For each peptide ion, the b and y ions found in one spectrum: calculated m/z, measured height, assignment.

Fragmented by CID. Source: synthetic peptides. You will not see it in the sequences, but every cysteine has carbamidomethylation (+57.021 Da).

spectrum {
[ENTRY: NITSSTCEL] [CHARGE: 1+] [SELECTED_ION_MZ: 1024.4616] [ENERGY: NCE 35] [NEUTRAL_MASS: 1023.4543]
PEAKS
  416.214 (3%) [b4]
  421.175 (11%) [y3]
  503.246 (3%) [b5]
  522.223 (10%) [y4]
  604.294 (9%) [b6]
  609.255 (17%) [y5]
  696.287 (37%) [y6]
  764.324 (22%) [b7]
  797.335 (100%) [y7]
  893.367 (81%) [b8]
  910.419 (11%) [y8]
}

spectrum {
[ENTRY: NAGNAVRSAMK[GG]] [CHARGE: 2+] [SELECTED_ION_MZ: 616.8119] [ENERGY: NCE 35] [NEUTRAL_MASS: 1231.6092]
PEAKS
  186.087 (2%) [b2]
  243.109 (5%) [b3]
  261.156 (49%) [y1]
  342.183 (7%) [b7(2+)]
  353.687 (3%) [y5(2+)]
  357.152 (8%) [b4]
  385.699 (1%) [b8(2+)]
  392.196 (28%) [y2]
  403.221 (4%) [y6(2+)]
  428.189 (12%) [b5]
  463.233 (14%) [y3]
  486.738 (7%) [b10(2+)]
  495.761 (7%) [y8(2+)]
  524.272 (32%) [y9(2+)]
  527.257 (10%) [b6]
  550.265 (20%) [y4]
  559.790 (100%) [y10(2+)]
  683.358 (17%) [b7]
  706.366 (38%) [y5]
  770.390 (11%) [b8]
  805.435 (23%) [y6]
  841.427 (33%) [b9]
  876.472 (21%) [y7]
  972.468 (72%) [b10]
  990.515 (15%) [y8]
  1047.536 (12%) [y9]
  1118.573 (4%) [y10]
}

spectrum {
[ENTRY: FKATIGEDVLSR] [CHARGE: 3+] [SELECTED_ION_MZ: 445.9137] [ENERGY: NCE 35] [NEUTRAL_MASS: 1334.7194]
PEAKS
  175.119 (2%) [y1]
  188.121 (2%) [y3(2+)]
  237.655 (5%) [y4(2+)]
  262.151 (27%) [y2]
  276.171 (7%) [b2]
  295.169 (8%) [y5(2+)]
  359.690 (9%) [y6(2+)]
  374.205 (14%) [b7(2+)]
  375.235 (100%) [y3]
  388.201 (10%) [y7(2+)]
  431.719 (27%) [b8(2+)]
  474.303 (20%) [y4]
  481.253 (19%) [b9(2+)]
  530.785 (5%) [y10(2+)]
  537.795 (7%) [b10(2+)]
  561.340 (14%) [b5]
  581.311 (2%) [b11(2+)]
  589.330 (28%) [y5]
  594.833 (3%) [y11(2+)]
  618.361 (4%) [b6]
  718.373 (2%) [y6]
  747.404 (10%) [b7]
  775.394 (4%) [y7]
  862.430 (11%) [b8]
  961.499 (3%) [b9]
}

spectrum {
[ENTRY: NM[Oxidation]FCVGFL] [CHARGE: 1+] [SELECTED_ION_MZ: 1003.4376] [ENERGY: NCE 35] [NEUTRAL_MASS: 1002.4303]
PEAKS
  409.154 (11%) [b3]
  435.260 (5%) [y4]
  569.185 (24%) [b4]
  595.291 (15%) [y5]
  668.253 (48%) [b5]
  725.275 (15%) [b6]
  742.359 (21%) [y6]
  872.343 (100%) [b7]
  889.395 (2%) [y7]
}

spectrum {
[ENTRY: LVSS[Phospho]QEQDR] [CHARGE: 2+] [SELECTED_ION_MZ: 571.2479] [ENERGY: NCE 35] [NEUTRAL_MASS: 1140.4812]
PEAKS
  175.119 (12%) [y1]
  213.160 (39%) [b2]
  274.127 (1%) [y4(2+)]
  290.146 (12%) [y2]
  300.192 (7%) [b3]
  338.156 (1%) [y5(2+)]
  418.204 (19%) [y3]
  421.656 (4%) [y6(2+)]
  465.172 (44%) [y7(2+)]
  467.190 (5%) [b4]
  514.706 (32%) [y8(2+)]
  547.247 (35%) [y4]
  595.249 (3%) [b5]
  675.306 (9%) [y5]
  724.291 (9%) [b6]
  842.304 (16%) [y6]
  852.350 (2%) [b7]
  929.336 (100%) [y7]
  967.377 (11%) [b8]
  1028.404 (2%) [y8]
}

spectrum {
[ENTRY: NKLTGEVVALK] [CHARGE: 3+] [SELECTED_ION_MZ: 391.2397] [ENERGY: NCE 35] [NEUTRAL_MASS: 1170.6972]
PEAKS
  130.602 (4%) [y2(2+)]
  147.113 (8%) [y1]
  215.655 (72%) [y4(2+)]
  229.142 (23%) [b4(2+)]
  243.145 (7%) [b2]
  257.653 (4%) [b5(2+)]
  260.197 (10%) [y2]
  265.189 (31%) [y5(2+)]
  322.174 (12%) [b6(2+)]
  331.234 (53%) [y3]
  356.229 (26%) [b3]
  358.221 (22%) [y7(2+)]
  371.708 (73%) [b7(2+)]
  408.745 (25%) [y8(2+)]
  421.243 (50%) [b8(2+)]
  430.302 (100%) [y4]
  456.761 (15%) [b9(2+)]
  457.277 (15%) [b4]
  465.287 (59%) [y9(2+)]
  513.303 (6%) [b10(2+)]
  514.298 (22%) [b5]
  529.371 (65%) [y5]
  643.341 (26%) [b6]
  658.413 (3%) [y6]
  715.435 (6%) [y7]
  742.409 (15%) [b7]
}

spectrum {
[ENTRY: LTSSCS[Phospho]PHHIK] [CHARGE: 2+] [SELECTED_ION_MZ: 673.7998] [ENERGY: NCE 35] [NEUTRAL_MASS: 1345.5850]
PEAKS
  215.139 (8%) [b2]
  260.197 (11%) [y2]
  316.187 (2%) [y5(2+)]
  389.203 (3%) [b4]
  397.256 (28%) [y3]
  523.218 (40%) [y8(2+)]
  534.315 (6%) [y4]
  544.205 (5%) [b9(2+)]
  549.234 (10%) [b5]
  566.734 (100%) [y9(2+)]
  600.747 (18%) [b10(2+)]
  617.258 (34%) [y10(2+)]
  631.367 (52%) [y5]
  716.232 (2%) [b6]
  798.366 (16%) [y6]
  950.344 (19%) [b8]
  958.396 (8%) [y7]
  1045.428 (16%) [y8]
  1087.403 (23%) [b9]
  1132.461 (7%) [y9]
  1200.487 (31%) [b10]
  1233.508 (2%) [y10]
}

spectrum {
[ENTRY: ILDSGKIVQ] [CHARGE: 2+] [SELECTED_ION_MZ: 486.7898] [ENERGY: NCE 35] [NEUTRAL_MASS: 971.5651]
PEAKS
  147.076 (5%) [y1]
  227.175 (32%) [b2]
  246.145 (4%) [y2]
  342.202 (10%) [b3]
  373.706 (3%) [y7(2+)]
  413.755 (3%) [b8(2+)]
  429.234 (9%) [b4]
  430.248 (8%) [y8(2+)]
  544.345 (8%) [y5]
  614.351 (2%) [b6]
  631.377 (13%) [y6]
  727.435 (6%) [b7]
  746.404 (100%) [y7]
  826.503 (26%) [b8]
  859.488 (5%) [y8]
}

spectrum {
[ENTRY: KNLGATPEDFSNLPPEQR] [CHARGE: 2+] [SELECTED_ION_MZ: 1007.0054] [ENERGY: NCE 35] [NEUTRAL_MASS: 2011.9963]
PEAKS
  303.178 (8%) [y2]
  356.229 (4%) [b3]
  413.251 (1%) [b4]
  432.220 (4%) [y3]
  484.288 (6%) [b5]
  529.273 (9%) [y4]
  537.267 (2%) [b10(2+)]
  580.783 (1%) [b11(2+)]
  585.336 (12%) [b6]
  601.794 (2%) [y10(2+)]
  626.326 (100%) [y5]
  666.315 (2%) [y11(2+)]
  682.388 (5%) [b7]
  714.841 (5%) [y12(2+)]
  739.410 (10%) [y6]
  742.873 (3%) [b14(2+)]
  765.365 (2%) [y13(2+)]
  791.399 (2%) [b15(2+)]
  811.431 (11%) [b8]
  829.394 (10%) [y15(2+)]
  853.453 (7%) [y7]
  885.936 (2%) [y16(2+)]
  926.458 (30%) [b9]
  940.485 (7%) [y8]
  942.958 (5%) [y17(2+)]
  1073.526 (4%) [b10]
  1087.553 (29%) [y9]
  1160.558 (3%) [b11]
  1202.580 (7%) [y10]
  1274.601 (5%) [b12]
  1331.623 (1%) [y11]
  1387.685 (26%) [b13]
  1428.675 (32%) [y12]
  1529.723 (4%) [y13]
  1581.791 (1%) [b15]
  1657.782 (2%) [y15]
  1770.866 (2%) [y16]
}